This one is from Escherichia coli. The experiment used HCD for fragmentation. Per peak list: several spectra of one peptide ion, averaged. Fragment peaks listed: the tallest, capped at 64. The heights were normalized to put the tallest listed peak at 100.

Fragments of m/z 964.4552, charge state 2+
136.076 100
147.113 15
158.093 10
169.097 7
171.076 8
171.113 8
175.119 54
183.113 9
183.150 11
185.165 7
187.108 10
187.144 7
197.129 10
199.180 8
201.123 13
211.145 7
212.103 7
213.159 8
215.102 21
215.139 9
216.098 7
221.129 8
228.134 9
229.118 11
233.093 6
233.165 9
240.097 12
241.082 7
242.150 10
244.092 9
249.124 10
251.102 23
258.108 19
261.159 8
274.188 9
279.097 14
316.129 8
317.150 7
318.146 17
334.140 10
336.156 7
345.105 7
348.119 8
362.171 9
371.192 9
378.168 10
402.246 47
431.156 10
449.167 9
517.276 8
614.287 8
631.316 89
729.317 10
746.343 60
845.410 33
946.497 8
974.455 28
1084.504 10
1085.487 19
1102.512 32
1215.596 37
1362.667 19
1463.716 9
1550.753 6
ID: VDYSTFLQEVN(deam)NDQVR, high
Modified residues: deamidation on N11
Chemical formula: C83H126N22O31
Matched intensity: 81%
Cleavages seen: 14 of 15
From protein: ATP-dependent zinc metalloprotease FtsH (ftsH, P0AAI3)
Species: Escherichia coli
Residues whose order the peaks leave open: V1-D2
Assigned peaks: {"imm(Y)": 136.076, "y(1)-NH3": 158.093, "y(1)": 175.119, "a(2)": 187.108, "internal EV-CO": 201.123, "b(2)": 215.102, "internal DQ-CO": 216.098, "internal TF-CO": 221.129, "internal QV": 228.134, "internal EV": 229.118, "internal YS-H2O": 233.093, "internal FL-CO": 233.165, "internal QE-H2O": 240.097, "internal LQ": 242.150, "internal DQ": 244.092, "internal TF": 249.124, "internal YS": 251.102, "internal QE": 258.108, "internal FL": 261.159, "y(2)": 274.188, "internal DY": 279.097, "internal STF-H2O": 318.146, "internal STF": 336.156, "internal N(deam)ND": 345.105, "internal LQE": 371.192, "b(3)": 378.168, "y(3)": 402.246, "y(4)": 517.276, "y(5)-NH3": 614.287, "y(5)": 631.316, "y(6)-NH3": 729.317, "y(6)": 746.343, "y(7)": 845.410, "y(8)": 974.455, "y(9)-H2O": 1084.504, "y(9)-NH3": 1085.487, "y(9)": 1102.512, "y(10)": 1215.596, "y(11)": 1362.667, "y(12)": 1463.716, "y(13)": 1550.753}